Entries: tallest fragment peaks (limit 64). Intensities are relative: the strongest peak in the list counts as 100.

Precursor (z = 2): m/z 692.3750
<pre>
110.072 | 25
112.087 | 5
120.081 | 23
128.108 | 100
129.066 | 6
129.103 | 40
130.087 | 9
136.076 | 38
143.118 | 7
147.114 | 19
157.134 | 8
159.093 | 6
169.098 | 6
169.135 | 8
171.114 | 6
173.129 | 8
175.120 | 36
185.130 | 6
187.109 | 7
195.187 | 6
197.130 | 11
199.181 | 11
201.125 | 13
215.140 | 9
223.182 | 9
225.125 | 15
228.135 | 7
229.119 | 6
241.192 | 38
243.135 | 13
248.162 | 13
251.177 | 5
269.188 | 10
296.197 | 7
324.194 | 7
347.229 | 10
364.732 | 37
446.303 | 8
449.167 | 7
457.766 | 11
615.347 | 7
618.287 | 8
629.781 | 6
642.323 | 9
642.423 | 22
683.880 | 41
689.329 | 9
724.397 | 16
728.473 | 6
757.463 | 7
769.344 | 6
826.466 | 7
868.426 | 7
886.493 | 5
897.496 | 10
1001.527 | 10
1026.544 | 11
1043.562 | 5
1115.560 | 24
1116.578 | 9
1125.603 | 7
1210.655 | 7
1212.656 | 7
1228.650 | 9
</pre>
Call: [+42.0106]-LLNDEDPVVVTK
Est. probability: 0.85
Alternatives: none of these (confidence 0.15)
Elemental formula: C61H102N14O22; Precursor mass error: +4.4 ppm; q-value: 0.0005; Observed mass: 1382.735 Da
Peak assignments:
- a1, 128.108
- y1-H2O, 129.103
- y1-NH3, 130.087
- y1, 147.114
- a2, 241.192
- y2, 248.162
- b2-H2O, 251.177
- b2, 269.188
- internal PVV, 296.197
- y3, 347.229
- y4, 446.303
- y6, 642.423
- y8, 886.493
- y9, 1001.527
- y10, 1115.560
- y11, 1228.650

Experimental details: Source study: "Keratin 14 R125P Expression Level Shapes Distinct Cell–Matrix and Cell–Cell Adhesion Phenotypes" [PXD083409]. The specimen is from Homo sapiens. Recorded for this sample: material: integrin adhesion complexes from keratinocytes; time: 72 h culture; extract: DTBP-crosslinked integrin adhesion complex isolation, in-gel trypsin digestion. The digest was prepared with trypsin. Instrument = Q Exactive HF.